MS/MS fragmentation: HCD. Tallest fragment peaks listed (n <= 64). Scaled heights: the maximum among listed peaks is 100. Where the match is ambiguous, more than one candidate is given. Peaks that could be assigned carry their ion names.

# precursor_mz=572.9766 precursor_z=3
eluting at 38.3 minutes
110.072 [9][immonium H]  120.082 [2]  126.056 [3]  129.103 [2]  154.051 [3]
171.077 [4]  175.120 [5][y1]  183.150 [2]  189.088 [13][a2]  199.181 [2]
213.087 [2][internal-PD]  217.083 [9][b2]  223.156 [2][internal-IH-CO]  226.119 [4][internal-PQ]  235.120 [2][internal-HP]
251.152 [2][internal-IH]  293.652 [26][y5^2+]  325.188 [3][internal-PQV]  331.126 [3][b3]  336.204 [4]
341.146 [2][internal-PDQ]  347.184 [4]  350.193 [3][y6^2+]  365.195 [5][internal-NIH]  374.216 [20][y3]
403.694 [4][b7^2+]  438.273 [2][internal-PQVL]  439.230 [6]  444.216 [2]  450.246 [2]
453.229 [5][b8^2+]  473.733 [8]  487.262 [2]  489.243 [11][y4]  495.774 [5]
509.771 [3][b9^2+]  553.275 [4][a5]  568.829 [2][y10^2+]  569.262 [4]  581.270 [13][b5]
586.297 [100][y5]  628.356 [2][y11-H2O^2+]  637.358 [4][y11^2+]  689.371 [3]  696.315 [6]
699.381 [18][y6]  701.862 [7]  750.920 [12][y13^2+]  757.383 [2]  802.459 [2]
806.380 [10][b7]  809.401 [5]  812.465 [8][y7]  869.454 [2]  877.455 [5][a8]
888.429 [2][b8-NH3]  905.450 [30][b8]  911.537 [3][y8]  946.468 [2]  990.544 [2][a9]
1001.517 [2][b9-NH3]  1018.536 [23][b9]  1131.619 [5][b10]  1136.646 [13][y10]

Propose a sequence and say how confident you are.
SENIHPQVLLPDQAR
Certainty: firm, 99%